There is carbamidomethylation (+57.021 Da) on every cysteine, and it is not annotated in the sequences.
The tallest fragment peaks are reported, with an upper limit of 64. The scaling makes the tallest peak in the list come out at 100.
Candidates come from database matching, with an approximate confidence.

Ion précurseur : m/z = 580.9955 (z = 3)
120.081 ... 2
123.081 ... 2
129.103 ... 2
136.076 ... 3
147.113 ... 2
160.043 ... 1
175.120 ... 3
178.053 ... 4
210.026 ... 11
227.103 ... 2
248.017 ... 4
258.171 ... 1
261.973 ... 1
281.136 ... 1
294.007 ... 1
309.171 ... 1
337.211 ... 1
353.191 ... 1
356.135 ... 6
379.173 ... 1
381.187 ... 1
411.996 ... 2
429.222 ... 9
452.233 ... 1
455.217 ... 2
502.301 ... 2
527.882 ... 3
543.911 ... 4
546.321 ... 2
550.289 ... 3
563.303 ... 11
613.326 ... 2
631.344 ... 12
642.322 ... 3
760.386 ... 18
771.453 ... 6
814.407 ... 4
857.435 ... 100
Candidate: LKETLSVIPEEVVER
Certainty: fairly confident, 90%
Next best: none close
Molecular formula: C77H133N19O26
Calculated mass: 1739.9669 Da
Error: -1.3 ppm
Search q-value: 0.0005
From protein: Mitochondrial proton/calcium exchanger protein (CHLRE_15g639150v5, A0A2K3CWS2)
Observed mass: 1739.965 Da
Ion assignments:
mz,ion
857.435,y7
760.386,y6
631.344,y5
429.222,y7++
771.453,b7
175.120,y1
502.301,y4
227.103,int(PE)
613.326,y5-H2O
455.217,int(PEEV)

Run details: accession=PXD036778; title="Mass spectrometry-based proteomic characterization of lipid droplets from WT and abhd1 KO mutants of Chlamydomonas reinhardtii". Taxonomy: Chlamydomonas reinhardtii. Recorded for this sample: material: isolated lipid droplets; treatment: nitrogen starvation; genotype: wild type. The digestion used trypsin. MS instrument: Q Exactive HF.